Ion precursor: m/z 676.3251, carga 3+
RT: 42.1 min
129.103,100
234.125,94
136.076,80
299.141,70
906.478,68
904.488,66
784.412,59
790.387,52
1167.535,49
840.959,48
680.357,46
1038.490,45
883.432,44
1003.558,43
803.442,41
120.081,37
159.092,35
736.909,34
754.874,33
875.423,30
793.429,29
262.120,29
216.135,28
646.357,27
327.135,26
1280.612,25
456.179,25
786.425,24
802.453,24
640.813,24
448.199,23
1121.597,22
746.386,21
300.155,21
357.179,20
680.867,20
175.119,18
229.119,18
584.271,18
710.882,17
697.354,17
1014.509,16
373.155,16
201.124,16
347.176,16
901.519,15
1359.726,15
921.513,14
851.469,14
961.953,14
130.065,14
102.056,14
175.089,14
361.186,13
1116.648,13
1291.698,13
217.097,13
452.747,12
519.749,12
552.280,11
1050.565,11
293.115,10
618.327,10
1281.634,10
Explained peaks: y1 at 175.119, y3 at 361.186, y5 at 618.327, y6 at 746.386, y7 at 875.423, y8 at 1038.490, y8^2 at 519.749, y9 at 1167.535, y9^2 at 584.271, y10 at 1280.612, y10^2 at 640.813, y11^2 at 697.354, y12^2 at 754.874, y13^2 at 790.387, y14^2 at 883.432, b2 at 262.120, b3 at 448.199, a2 at 234.125, internal-ADL at 300.155, internal-WAD at 373.155, Imm-E at 102.056, Imm-F at 120.081, Imm-Y at 136.076, Imm-W at 159.092
Sequence: NFWADLLEYEQEKGER [almost certain, 99%]
Modifications: none
Calculated mass: 2025.9432 Da
Precursor mass error: +5.1 ppm
Cleavages seen: 12 of 15
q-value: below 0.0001
Source protein: Galactose-1-phosphate uridylyltransferase (SAMN02745219_00899, A0A1M6DGM1)
Residues: 203-218
Neutral mass: 2025.953 Da
Order taken from the database: N1-F2, E12-K13, G14-E15

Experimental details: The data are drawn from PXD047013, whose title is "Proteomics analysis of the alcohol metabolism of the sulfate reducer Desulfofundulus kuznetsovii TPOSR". Sample source (organism): Desulfofundulus sp. TPOSR. Recorded for this sample: strain: TPOSR (DSM 110707); genome: GCF_011393055.1; material: cells; treatment: lactate (20 mM) as electron donor; time: mid-exponential phase. The proteins had been digested by trypsin. Acquisition details: instrument Orbitrap Exploris 480, fragmentation HCD.